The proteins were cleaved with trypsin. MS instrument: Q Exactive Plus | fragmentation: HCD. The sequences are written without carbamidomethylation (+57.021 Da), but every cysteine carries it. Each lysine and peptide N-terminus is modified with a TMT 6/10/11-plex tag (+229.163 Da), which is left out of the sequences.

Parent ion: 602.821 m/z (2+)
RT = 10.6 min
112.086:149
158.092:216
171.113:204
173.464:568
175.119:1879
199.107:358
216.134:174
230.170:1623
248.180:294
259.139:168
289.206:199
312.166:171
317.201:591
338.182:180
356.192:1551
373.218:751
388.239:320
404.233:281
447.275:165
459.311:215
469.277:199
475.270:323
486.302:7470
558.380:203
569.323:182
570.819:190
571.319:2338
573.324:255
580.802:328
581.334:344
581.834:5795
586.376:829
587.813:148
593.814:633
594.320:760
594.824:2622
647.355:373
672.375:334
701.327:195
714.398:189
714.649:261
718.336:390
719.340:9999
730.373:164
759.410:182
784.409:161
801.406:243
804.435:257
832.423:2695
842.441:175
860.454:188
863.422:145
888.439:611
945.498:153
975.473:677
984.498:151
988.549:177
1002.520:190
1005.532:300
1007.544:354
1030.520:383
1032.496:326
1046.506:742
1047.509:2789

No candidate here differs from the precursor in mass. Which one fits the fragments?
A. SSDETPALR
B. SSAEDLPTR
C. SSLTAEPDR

B, which is SSAEDLPTR.

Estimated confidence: very strong, 99%
Fragment ions: 112.086 Imm-R-NH3, 158.092 y1-NH3, 171.113 internal PT-CO, 175.119 y1, 199.107 internal PT, 230.170 tag ion, 259.139 y2-NH3, 289.206 a1, 317.201 b1, 356.192 y3-NH3, 373.218 y3, 404.233 b2, 447.275 a3, 469.277 y4-NH3, 475.270 b3, 486.302 y4, 593.814 precursor-H2O^2+, 594.320 precursor-H2O^2+ isotope, 701.327 b5-H2O, 719.340 b5, 730.373 y6, 801.406 y7, 832.423 b6, 888.439 y8, 1030.520 b8